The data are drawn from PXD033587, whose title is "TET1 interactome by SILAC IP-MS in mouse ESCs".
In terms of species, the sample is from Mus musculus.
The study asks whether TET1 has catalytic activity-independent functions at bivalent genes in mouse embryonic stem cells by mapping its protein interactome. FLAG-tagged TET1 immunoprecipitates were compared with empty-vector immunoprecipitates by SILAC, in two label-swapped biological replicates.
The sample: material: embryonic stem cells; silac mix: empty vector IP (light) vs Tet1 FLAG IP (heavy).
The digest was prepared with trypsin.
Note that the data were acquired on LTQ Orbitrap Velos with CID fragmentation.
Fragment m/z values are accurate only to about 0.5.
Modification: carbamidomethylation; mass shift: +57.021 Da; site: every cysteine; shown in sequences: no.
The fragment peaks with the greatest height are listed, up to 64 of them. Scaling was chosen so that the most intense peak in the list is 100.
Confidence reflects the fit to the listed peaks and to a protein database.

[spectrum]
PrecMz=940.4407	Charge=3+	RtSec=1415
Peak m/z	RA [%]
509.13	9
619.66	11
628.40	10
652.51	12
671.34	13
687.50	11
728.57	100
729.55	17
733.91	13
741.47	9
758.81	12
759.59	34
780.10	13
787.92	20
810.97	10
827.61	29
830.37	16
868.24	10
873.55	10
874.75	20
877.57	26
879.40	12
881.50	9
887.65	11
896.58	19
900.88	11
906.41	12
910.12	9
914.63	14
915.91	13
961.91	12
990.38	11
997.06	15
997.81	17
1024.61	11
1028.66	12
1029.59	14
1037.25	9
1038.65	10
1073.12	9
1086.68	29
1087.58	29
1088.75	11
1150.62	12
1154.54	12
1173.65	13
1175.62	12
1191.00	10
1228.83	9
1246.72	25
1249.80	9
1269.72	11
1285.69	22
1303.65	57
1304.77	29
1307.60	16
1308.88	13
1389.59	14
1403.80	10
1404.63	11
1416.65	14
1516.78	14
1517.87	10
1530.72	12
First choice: SYVTHVADSTNNNLGCGDSVSEEVVR[+10.0083], probability 99%
Calculated monoisotopic mass: 2818.2703 Da
Precursor error: +10.6 ppm
Bond coverage: 12 of 25
Protein's organism: Mus musculus
Order not shown by the fragments: S1-V6, A7-D8, S9-N11, S21-E22, E23-R26
Marked peaks:
728.57 → y6
1303.65 → y12
827.61 → y7
1086.68 → y10
1304.77 → y12 13C
1246.72 → y11
729.55 → y6 13C
997.06 → b19++
1029.59 → y9
914.63 → y8
1516.78 → b14
1154.54 → b22++
1175.62 → b11
652.51 → y12++
687.50 → b6
873.55 → b8
1517.87 → b14 13C
1403.80 → b13